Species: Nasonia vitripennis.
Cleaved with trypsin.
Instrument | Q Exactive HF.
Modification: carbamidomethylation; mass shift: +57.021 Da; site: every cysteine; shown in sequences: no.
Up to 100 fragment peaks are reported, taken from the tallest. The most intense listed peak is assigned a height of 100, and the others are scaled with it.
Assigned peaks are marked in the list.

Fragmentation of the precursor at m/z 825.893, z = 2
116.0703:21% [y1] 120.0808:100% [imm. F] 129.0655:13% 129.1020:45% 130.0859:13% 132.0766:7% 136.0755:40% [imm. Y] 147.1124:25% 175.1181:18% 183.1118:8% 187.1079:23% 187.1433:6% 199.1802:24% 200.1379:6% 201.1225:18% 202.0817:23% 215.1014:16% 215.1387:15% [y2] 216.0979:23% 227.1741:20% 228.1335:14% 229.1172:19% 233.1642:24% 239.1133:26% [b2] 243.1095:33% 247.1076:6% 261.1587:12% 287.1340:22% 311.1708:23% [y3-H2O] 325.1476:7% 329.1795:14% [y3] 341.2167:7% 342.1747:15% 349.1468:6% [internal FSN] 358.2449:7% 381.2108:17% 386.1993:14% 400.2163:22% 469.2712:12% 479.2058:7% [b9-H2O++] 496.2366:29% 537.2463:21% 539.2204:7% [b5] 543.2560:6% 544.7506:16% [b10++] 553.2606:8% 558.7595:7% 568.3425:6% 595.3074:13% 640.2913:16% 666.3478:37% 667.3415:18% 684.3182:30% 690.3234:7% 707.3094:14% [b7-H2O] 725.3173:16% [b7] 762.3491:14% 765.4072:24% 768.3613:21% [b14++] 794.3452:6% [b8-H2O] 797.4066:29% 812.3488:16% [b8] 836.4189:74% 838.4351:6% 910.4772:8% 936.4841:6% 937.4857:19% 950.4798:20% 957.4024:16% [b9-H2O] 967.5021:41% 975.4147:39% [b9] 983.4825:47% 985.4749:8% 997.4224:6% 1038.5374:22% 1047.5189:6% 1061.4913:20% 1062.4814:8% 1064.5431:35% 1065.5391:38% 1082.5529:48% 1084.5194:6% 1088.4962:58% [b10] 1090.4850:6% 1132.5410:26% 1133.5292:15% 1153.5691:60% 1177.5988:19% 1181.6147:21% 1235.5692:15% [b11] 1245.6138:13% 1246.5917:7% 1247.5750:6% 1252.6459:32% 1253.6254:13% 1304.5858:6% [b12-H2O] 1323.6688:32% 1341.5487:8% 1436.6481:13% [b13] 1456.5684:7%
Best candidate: THNGESVSYLFSNVP
Confidence: 99%
Modified residues: none; Molecular formula: C73H107N19O25; Calculated mass: 1649.7686 Da; Explained intensity: 25%; Bonds covered: 10 of 14; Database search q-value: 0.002; Precursor neutral mass: 1649.771 Da; Peptide ends: one end was not made by the enzyme